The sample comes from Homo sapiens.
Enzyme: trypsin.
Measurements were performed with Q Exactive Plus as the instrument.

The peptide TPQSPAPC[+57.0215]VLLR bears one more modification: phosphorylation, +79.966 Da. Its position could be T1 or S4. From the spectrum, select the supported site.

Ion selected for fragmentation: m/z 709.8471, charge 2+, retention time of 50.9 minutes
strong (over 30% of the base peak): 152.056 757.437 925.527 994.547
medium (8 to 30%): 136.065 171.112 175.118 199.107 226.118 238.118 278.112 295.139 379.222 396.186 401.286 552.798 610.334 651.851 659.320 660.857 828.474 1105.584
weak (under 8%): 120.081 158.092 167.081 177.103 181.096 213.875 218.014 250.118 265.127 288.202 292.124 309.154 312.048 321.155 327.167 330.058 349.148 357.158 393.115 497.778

The modification is placed on S4, which gives TPQS[+79.9663]PAPC[+57.0215]VLLR. Modification at S4 explains b2 at 199.107, b3 at 327.167 and y11^2 at 659.320; modification at T1 does not.

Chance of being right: 99%
Marked peaks: y1-NH3 158.092 | a2 171.112 | y1 175.118 | b2-H2O 181.096 | b2 199.107 | internal PQ 226.118 | y2 288.202 | b3-H2O 309.154 | b3 327.167 | internal PC[+57.0215]V 357.158 | y6^2 379.222 | internal PQS[+79.9663] 393.115 | b4-H3PO4 396.186 | y3 401.286 | y9-H3PO4^2 497.778 | y11-H3PO4^2 610.334 | y11^2 659.320 | prec-H3PO4^2 660.857 | y6 757.437 | y7 828.474 | y8 925.527 | y9-H3PO4 994.547